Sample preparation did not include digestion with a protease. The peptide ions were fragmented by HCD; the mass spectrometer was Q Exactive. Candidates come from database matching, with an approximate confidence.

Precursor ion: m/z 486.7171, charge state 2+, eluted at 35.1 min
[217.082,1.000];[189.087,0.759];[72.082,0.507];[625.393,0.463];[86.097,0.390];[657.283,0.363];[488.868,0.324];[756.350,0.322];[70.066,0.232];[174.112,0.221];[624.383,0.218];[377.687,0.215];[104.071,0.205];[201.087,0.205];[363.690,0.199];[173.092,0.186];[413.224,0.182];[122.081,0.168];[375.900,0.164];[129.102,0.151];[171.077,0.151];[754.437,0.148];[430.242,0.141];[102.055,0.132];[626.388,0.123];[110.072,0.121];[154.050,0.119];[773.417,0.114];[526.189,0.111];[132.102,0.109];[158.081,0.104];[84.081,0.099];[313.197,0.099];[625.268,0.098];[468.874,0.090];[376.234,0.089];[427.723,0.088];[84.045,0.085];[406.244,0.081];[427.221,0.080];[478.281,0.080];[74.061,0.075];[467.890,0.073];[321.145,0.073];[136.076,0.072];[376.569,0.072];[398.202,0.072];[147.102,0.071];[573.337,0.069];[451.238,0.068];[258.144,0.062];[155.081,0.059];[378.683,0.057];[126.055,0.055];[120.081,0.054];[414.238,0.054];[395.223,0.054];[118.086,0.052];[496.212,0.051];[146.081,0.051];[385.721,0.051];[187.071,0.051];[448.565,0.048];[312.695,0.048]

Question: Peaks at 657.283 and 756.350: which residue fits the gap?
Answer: gap=99.067; residue=valine (V); residue mass=99.068

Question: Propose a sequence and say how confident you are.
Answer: SEVGSDHEL (fairly high, 90%)

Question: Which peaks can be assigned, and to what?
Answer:
- y(1), 132.10
- y(3), 398.20
- y(6), 657.28
- y(7), 756.35
- y(7)++, 378.68
- b(2), 217.08
- a(2), 189.09
- imm V, 72.08
- imm E-H2O, 84.05
- imm L/I, 86.10
- imm E, 102.06
- imm H, 110.07

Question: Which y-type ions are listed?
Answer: y1, y3, y6 and y7.

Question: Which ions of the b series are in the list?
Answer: b2.

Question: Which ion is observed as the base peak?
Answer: For m/z 217.082, the assignment is b(2): the first 2 residues (SE), charge 1+.

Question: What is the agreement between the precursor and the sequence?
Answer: Compared with the calculated m/z (486.7171), the error amounts to 0.0 ppm.